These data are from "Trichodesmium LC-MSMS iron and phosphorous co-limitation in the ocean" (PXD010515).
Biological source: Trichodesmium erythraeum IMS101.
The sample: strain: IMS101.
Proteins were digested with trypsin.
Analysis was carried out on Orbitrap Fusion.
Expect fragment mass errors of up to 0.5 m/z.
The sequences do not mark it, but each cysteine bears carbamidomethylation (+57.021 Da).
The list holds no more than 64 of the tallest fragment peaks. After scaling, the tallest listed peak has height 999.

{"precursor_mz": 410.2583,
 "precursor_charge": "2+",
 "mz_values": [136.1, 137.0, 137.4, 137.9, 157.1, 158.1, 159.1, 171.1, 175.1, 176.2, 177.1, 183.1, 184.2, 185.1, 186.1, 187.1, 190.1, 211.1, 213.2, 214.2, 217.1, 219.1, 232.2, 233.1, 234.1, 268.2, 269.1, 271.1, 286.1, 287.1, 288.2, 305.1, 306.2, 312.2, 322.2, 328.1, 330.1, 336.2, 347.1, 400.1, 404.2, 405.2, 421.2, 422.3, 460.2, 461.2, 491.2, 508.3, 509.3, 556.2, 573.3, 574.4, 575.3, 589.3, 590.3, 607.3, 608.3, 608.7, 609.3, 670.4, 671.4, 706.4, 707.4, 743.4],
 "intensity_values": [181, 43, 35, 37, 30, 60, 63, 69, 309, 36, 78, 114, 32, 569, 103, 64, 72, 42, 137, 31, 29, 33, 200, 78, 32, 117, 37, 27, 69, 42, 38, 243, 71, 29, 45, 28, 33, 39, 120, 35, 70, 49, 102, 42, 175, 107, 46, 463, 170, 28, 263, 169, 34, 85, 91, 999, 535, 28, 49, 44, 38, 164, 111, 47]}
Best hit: LVVSVFR (99%)
Modified residues: none | Elemental formula: C39H66N10O9 | Calculated monoisotopic mass: 818.5014 Da | Precursor error: +0.8 ppm | Bond coverage: 6 of 6 | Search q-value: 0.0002 | From protein: Alanine--tRNA ligase (alaS, Q10VG8) | Protein's organism: Trichodesmium erythraeum
Ions assigned: y1-H2O (157.1), y1-NH3 (158.1), y1 (175.1), a2 (185.1), b2 (213.2), y2-NH3 (305.1), b3 (312.2), y2 (322.2), y3-NH3 (404.2), y3 (421.2), y4-NH3 (491.2), y4 (508.3), y4 iso1 (509.3), y5-H2O (589.3), y5-NH3 (590.3), y5 (607.3), y6 (706.4)